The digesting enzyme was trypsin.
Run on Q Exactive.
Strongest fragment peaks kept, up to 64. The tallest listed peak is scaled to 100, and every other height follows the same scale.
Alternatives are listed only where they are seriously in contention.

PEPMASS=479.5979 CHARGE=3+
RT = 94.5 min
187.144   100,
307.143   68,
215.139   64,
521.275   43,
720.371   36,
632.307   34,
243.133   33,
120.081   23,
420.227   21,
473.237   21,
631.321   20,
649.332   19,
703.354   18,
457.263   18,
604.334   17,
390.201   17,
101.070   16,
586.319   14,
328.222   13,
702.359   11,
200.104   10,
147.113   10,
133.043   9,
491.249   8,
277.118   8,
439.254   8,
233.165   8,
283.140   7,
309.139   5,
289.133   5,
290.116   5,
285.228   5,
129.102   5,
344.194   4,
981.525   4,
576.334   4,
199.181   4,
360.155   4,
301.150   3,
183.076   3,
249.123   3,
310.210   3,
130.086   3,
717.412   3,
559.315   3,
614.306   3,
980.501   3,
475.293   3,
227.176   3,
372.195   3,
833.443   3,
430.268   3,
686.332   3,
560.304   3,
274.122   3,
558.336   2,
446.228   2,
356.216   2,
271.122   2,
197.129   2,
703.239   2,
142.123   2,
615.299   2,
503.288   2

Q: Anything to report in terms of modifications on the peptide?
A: Yes. The peptide carries the following: carbamidomethylation on C11.

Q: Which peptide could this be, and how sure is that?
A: TLIEFIAQTIC(+57.02)K [0.99]

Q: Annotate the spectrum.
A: 101.070 [immonium Q], 120.081 [immonium F], 129.102 [y1-18], 130.086 [y1-17], 133.043 [immonium C(cam)], 147.113 [y1], 187.144 [a2], 197.129 [b2-18], 199.181 [internal LI-28], 200.104 [internal AQ], 215.139 [b2], 227.176 [internal LI], 243.133 [internal IE], 249.123 [internal EF-28], 274.122 [internal IC(+57.02)], 277.118 [internal EF], 283.140 [internal AQT-18], 289.133 [y2-18], 290.116 [y2-17], 301.150 [internal AQT], 307.143 [y2], 310.210 [b3-18], 328.222 [b3], 356.216 [internal LIE], 390.201 [internal IEF], 420.227 [y3], 439.254 [b4-18], 457.263 [b4], 503.288 [internal LIEF], 521.275 [y4], 576.334 [a5], 586.319 [b5-18], 604.334 [b5], 631.321 [y5-18], 632.307 [y5-17], 649.332 [y5], 702.359 [y6-18], 717.412 [b6], 720.371 [y6]

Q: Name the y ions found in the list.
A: y1, y2, y3, y4, y5 and y6.

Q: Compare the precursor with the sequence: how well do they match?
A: The computed m/z is 479.5988; the error is therefore -1.8 ppm.

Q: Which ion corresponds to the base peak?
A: m/z: 187.144 | Ion: a2 | Description: the first 2 residues (TL), charge 1+, minus CO

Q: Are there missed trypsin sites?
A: No, none.